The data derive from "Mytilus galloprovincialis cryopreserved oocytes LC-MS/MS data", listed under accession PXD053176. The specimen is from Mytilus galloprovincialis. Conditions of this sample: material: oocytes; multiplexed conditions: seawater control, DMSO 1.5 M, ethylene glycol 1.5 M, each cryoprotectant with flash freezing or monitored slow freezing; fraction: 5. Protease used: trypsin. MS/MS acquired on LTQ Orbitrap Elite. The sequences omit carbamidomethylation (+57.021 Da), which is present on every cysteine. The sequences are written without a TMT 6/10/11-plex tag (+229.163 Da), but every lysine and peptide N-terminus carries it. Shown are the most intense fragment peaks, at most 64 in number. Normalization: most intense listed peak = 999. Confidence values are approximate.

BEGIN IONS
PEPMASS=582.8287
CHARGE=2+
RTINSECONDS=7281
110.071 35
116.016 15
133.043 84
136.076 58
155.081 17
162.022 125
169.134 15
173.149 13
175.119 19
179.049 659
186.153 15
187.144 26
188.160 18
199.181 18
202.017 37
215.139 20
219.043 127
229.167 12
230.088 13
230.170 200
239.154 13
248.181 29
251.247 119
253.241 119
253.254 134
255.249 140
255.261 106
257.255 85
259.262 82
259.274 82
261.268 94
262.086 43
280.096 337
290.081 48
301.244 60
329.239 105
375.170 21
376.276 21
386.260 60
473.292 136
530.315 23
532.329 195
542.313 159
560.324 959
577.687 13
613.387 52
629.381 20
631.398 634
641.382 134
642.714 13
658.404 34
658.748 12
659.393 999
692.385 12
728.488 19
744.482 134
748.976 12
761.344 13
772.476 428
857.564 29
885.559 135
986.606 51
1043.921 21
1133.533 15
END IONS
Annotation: {"179.049": "y1", "280.096": "y2", "329.239": "b1", "386.260": "b2", "473.292": "b3", "560.324": "b4", "659.393": "b5", "772.476": "b6", "885.559": "b7", "986.606": "b8", "262.086": "y2-H2O", "375.170": "y3-H2O", "542.313": "b4-H2O", "641.382": "b5-H2O", "301.244": "a1", "532.329": "a4", "631.398": "a5", "744.482": "a6", "857.564": "a7", "187.144": "internal IT-CO", "215.139": "internal IT", "133.043": "immonium C(cam)", "230.170": "whole tag"}
Potential peptides:
- VGSSVIITC, probability 0.99
Formula: C47[13C]4H90N11[15N]O16S | Calculated mass: 1163.6423 Da | Error: +0.5 ppm | Bond coverage: 8 of 8 | Organism: Mytilus galloprovincialis | Neutral mass: 1163.643 Da | Specificity: one end was not made by the enzyme | Order not fixed by the main ion series: none